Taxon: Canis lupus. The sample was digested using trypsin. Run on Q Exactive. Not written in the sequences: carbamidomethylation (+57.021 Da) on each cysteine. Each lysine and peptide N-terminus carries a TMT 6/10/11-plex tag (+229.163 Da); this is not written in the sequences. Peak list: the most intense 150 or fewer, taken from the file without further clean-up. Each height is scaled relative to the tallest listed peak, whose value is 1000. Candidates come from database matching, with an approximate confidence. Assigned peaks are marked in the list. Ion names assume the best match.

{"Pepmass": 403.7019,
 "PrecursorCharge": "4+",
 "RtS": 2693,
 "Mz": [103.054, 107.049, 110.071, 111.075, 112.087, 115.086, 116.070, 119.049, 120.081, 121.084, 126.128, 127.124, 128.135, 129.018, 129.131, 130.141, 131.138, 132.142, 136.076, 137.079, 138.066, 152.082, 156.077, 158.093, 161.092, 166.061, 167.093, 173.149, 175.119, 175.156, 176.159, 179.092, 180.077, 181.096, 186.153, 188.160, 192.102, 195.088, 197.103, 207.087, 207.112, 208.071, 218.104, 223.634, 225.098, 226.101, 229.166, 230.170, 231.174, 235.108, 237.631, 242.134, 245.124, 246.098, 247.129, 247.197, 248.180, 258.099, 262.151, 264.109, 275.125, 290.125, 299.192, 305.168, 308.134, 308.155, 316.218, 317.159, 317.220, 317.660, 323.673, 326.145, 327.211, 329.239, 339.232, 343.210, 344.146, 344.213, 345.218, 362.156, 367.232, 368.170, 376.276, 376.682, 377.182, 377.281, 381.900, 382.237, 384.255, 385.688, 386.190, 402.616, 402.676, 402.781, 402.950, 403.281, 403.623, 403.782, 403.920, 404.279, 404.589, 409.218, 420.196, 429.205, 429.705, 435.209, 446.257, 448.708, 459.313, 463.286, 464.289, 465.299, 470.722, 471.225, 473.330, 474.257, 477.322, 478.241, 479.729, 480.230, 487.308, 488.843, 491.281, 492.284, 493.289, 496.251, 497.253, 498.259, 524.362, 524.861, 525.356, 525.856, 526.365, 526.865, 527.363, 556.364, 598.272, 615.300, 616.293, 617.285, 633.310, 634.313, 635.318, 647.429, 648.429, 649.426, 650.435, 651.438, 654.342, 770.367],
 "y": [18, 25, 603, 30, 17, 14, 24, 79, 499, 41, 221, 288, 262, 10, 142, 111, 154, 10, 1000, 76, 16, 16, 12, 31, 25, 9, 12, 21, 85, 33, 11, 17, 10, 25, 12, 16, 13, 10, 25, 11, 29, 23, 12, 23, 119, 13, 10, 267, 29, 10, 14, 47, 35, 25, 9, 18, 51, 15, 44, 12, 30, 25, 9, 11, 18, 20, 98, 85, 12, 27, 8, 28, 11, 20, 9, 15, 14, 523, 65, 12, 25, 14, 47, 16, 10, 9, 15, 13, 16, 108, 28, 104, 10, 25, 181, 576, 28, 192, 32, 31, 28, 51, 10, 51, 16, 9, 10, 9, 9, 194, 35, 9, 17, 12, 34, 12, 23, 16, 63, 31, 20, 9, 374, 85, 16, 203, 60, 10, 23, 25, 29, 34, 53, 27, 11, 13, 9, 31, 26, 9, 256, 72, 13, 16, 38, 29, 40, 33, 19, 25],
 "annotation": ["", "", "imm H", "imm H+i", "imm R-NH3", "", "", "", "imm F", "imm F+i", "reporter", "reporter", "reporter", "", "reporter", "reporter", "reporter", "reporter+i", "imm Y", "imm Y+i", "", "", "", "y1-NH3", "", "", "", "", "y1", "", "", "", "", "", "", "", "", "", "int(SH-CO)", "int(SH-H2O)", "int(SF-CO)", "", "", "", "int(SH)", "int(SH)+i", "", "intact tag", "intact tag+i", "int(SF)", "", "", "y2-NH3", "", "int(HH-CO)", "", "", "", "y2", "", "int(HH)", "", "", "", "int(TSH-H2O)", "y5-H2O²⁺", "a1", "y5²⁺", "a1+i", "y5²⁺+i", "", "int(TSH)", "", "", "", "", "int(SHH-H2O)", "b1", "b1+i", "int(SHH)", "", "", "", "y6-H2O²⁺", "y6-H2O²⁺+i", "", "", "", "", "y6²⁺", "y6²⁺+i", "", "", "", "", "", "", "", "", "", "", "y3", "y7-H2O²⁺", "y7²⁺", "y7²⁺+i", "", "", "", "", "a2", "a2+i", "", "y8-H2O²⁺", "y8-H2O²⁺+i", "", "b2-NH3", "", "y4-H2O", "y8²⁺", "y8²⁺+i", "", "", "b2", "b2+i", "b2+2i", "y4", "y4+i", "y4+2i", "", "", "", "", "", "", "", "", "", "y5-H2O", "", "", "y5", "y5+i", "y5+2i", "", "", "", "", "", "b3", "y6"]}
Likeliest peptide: NFYTSHHSFSR, 99%
Mods: only the fixed ones | Formula: C70[13C]4H103N20[15N]O20 | Theoretical neutral mass: 1610.7793 Da | Backbone bonds with an ion: 10 of 10 | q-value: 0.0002 | Protein's organism: Canis lupus | Neutral mass: 1610.778 Da | Stretches of unproven order: none